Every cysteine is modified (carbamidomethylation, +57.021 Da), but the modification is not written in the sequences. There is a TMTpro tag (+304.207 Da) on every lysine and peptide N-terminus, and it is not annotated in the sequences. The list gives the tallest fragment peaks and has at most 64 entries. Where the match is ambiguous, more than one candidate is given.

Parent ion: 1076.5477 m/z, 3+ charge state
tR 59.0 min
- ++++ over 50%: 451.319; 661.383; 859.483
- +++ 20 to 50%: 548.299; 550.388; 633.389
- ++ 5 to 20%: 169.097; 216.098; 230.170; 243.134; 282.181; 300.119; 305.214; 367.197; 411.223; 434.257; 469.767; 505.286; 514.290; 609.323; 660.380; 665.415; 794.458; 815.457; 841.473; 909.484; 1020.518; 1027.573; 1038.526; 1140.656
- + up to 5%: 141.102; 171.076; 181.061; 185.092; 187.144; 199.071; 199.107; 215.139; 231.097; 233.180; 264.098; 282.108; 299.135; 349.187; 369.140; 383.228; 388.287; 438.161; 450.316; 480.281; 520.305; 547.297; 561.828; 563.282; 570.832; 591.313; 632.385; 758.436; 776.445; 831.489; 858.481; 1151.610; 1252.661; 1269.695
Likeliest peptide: ENIPTPALESTESSNTTIEDEDVK - 99%
Elemental formula: C124[13C]14H225N29[15N]4O54 | Monoisotopic mass: 3226.6226 Da | Matched intensity: 84% | Bond coverage: 16 of 23 | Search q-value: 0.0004 | Protein match: Isoform Delta 4 of Calcium/calmodulin-dependent protein kinase type II subunit delta (Camk2d, P15791-4) | Location: 341-364 | Protein's organism: Rattus norvegicus | Measured neutral mass: 3226.621 Da
Fragment matches:
141.10	internal PA-CO
169.10	internal PA
187.14	internal TI-CO
199.11	internal PT
215.14	internal TI
216.10	internal NT
231.10	internal TE
243.13	internal LE
282.18	internal PAL
305.21	cleaved tag
367.20	internal PTPA
383.23	internal TPAL
411.22	internal PALE
434.26	b1
451.32	y1
480.28	internal PTPAL
520.31	a2
548.30	b2
550.39	y2
609.32	internal PTPALE
633.39	a3
661.38	b3
665.42	y3
758.44	b4
776.45	y4-H2O
794.46	y4
831.49	a5
841.47	b5-H2O
859.48	b5
909.48	y5
1020.52	y6-H2O
1027.57	b7
1038.53	y6
1140.66	b8
1151.61	y7
1252.66	y8
1269.70	b9

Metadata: Species of origin: Rattus norvegicus. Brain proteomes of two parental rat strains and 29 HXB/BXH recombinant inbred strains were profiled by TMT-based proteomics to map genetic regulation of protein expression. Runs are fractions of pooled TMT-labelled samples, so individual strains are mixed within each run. The sample: material: whole brain. Proteins were digested with trypsin. The instrument in this experiment was Orbitrap Fusion; ions were fragmented by HCD.